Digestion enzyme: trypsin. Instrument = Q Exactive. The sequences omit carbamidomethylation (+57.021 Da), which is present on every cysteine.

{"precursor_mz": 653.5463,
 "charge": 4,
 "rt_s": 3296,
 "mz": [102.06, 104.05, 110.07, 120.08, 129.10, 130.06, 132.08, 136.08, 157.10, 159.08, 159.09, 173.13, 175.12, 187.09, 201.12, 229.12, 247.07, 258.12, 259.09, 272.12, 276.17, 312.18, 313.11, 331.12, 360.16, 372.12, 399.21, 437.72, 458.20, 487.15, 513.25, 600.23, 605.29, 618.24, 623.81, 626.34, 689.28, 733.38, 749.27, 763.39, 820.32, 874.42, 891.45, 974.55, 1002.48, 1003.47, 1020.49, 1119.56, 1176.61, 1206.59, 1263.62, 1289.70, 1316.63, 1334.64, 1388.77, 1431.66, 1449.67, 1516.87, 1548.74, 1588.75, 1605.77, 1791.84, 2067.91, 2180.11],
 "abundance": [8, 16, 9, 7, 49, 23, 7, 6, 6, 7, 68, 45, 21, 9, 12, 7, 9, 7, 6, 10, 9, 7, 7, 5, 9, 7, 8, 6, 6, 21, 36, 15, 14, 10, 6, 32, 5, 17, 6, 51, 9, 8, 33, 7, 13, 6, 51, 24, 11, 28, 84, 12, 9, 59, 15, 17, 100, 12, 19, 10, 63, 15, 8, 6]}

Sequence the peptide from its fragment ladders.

Precursor m/z 653.5463, charge 4+, neutral mass 2610.156 Da.

y ions in order from the C-terminus, measured from water plus a proton (19.018):
y1 175.12: +156.10 = R
y2 312.18: +137.06 = H
y3 399.21: +87.03 = S
y4 513.25: +114.04 = N
y5 626.34: +113.09 = L/I
y6 763.39: +137.05 = H
y7 891.45: +128.06 = Q
y8 1020.49: +129.04 = E
y9 1119.56: +99.07 = V
y10 1206.59: +87.03 = S
y11 1263.62: +57.03 = G
y13 1449.67: +186.05 = a gap that could be A + D, or E + G
y14 1548.74: +99.07 = V
y15 1605.77: +57.03 = G
y16 1791.84: +186.07 = W
Mass difference, last y ion to MH+: 819.32 = a gap of unknown composition

b series, reading in from the N-terminus, initial value a proton (1.007):
b2 259.09: +258.08 = a gap consistent with E + E
b 618.24: +359.15 = a gap of unknown composition
b 820.32: +202.08 = a gap that could be A + M, or T + T

That gives [258.08][359.15][202.08]WGV[186.05]GSVEQHLNSHR; these steps do not settle the rest. Read L as L or I.

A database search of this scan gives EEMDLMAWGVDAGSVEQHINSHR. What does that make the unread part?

- EE: calculated 258.085, observed 258.08
- MDL: calculated 359.151, observed 359.15
- MA: calculated 202.078, observed 202.08
- DA: calculated 186.064, observed 186.05
Peptide mass: 2610.159 Da (calculated).

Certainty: 99%
Ions assigned:
y1 175.12
y2 312.18
y3 399.21
y4 513.25
y5 626.34
y6 763.39
y7 891.45
y8 1020.49
y9 1119.56
y10 1206.59
y11 1263.62
y13 1449.67
y14 1548.74
y15 1605.77
y16 1791.84
b2 259.09
b5 618.24
b7 820.32
y7-NH3 874.42
y7-NH3++ 437.72
y8-H2O 1002.48
y8-NH3 1003.47
y12-H2O 1316.63
y13-H2O 1431.66
y15-NH3 1588.75
b3-H2O 372.12
b4-H2O 487.15
b5-H2O 600.23
a1 102.06
internal-GV-CO 129.10
internal-GV 157.10
internal-DL-CO 201.12
internal-DL 229.12
internal-MD 247.07
internal-AW 258.12
internal-GVD 272.12
internal-DAGS 331.12
internal-MDL 360.16
internal-WGVD 458.20
imm(M) 104.05
imm(H) 110.07
imm(W) 159.09